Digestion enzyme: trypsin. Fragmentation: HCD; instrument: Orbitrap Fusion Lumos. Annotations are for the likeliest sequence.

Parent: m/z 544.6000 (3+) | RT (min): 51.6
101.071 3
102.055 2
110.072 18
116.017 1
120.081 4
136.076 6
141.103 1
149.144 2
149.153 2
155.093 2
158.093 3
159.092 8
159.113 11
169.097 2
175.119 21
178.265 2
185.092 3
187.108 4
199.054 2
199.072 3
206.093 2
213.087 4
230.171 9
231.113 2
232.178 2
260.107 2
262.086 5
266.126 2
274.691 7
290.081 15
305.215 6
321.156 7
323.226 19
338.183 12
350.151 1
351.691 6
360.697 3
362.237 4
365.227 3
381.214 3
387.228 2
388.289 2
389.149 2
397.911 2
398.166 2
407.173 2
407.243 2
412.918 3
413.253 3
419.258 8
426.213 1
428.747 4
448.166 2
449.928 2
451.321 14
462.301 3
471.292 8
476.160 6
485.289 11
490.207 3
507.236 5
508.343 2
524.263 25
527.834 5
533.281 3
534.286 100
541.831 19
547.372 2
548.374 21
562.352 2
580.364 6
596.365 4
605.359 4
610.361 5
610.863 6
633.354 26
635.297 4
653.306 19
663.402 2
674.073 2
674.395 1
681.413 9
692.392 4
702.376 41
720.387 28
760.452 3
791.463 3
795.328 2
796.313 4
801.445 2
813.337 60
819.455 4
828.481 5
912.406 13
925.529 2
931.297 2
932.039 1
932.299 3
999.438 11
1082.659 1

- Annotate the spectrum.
  175.119 is y1 +R; 338.183 is y2 +Y; 524.263 is y3 +W; 653.306 is y4 +E; 813.337 is y5 +C[Carbamidomethyl]; 407.173 is y5++; 912.406 is y6 +V; 999.438 is y7 +S; 362.237 is b1 +[TMTpro]-G; 419.258 is b2 +G; 534.286 is b3 +D; 633.354 is b4 +V; 720.387 is b5 +S; 819.455 is b6 +V; 158.093 is y1-NH3; 321.156 is y2-NH3; 507.236 is y3-NH3; 635.297 is y4-H2O; 795.328 is y5-H2O; 796.313 is y5-NH3; 398.166 is y5-H2O++; 702.376 is b5-H2O; 801.445 is b6-H2O; 605.359 is a4; 692.392 is a5; 791.463 is a6; 159.113 is VS-CO internal; 169.097 is VS-H2O internal; 187.108 is VS internal; 260.107 is VC[Carbamidomethyl] internal; 262.086 is C[Carbamidomethyl]E-CO internal; 290.081 is C[Carbamidomethyl]E internal; 350.151 is WY internal; 389.149 is VC[Carbamidomethyl]E internal; 476.160 is C[Carbamidomethyl]EW internal; 102.055 is immonium E; 136.076 is immonium Y; 159.092 is immonium W; 305.215 is intact tag

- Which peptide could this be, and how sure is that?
  [TMTpro]-GGDVSVC[Carbamidomethyl]EWYR - confident, 99%

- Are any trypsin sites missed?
  None.

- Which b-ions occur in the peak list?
  b1, b2, b3, b4, b5 and b6.

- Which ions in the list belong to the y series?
  y1, y2, y3, y4, y5, y6 and y7.